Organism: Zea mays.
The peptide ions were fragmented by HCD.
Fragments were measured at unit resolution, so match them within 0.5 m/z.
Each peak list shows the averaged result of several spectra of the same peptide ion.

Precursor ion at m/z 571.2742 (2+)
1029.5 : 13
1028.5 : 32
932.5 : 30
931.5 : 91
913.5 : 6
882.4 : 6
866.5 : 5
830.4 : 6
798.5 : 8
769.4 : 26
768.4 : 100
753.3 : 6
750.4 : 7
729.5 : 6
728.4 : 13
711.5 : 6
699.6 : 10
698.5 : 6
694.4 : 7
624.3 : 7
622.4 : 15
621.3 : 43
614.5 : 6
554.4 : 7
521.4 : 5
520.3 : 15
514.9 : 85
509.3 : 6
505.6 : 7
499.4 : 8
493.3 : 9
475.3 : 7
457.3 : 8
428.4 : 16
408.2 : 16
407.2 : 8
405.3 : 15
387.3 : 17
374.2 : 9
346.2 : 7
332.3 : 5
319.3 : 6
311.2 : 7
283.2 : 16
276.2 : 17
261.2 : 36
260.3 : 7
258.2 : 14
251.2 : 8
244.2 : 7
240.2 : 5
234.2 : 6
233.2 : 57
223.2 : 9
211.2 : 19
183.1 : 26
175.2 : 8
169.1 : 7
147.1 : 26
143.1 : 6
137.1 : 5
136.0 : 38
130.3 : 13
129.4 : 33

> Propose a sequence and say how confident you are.
  LPYFTDEEK - secure, 99%

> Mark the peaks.
136.0 = immonium Y | 147.1 = y1 | 183.1 = a2 | 211.2 = b2 | 258.2 = y2-H2O | 276.2 = y2 | 311.2 = y5(2+) | 346.2 = a3 | 374.2 = b3 | 387.3 = y3-H2O | 405.3 = y3 | 514.9 = y8(2+) | 520.3 = y4 | 521.4 = b4 | 621.3 = y5 | 622.4 = b5 | 750.4 = y6-H2O | 768.4 = y6 | 769.4 = y6+i | 866.5 = b7 | 913.5 = y7-H2O | 931.5 = y7 | 932.5 = y7+i | 1028.5 = y8 | 1029.5 = y8+i

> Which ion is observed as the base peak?
The identity of the m/z 768.4 peak is y6: the last 6 residues (FTDEEK), charge 1+.

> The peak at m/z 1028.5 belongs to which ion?
You are looking at y8 at m/z 1028.5, which corresponds to the last 8 residues (PYFTDEEK), charge 1+.